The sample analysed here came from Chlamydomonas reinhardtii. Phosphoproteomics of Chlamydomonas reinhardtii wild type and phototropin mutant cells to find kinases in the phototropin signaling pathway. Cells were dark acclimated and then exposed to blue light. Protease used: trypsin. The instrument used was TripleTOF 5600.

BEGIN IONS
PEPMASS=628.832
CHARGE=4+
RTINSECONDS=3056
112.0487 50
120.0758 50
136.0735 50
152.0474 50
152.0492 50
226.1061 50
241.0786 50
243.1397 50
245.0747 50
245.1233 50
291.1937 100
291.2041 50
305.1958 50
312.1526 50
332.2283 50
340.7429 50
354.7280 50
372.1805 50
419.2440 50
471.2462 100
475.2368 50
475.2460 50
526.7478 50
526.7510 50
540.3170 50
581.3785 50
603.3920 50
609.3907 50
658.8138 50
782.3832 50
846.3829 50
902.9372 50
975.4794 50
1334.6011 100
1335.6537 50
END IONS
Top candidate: RKPQVVIEEVTEEDEQKEQAK (confidence 90%)
Modifications: none
Chemical formula: C106H178N30O40
Theoretical neutral mass: 2511.2817 Da
Intensity explained: 37%
Bond coverage: 7 of 20
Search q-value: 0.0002
Source protein: FK506-binding protein (CHLRE_14g616100v5, A0A2K3CXM5)
Observed mass: 2511.299 Da
Residues the ladder does not order: R1-V5, T11-E13, D14-K17, E18-K21
Labelled peaks: b5^2 at 305.1958, b6^2 at 354.7280, int. IEE at 372.1805, int. VIEE at 471.2462, y4 at 475.2460, b9^2 at 540.3170, b5 at 609.3907, y11-H2O^2 at 658.8138, y14^2 at 846.3829, y15^2 at 902.9372, y8 at 975.4794, y11 at 1334.6011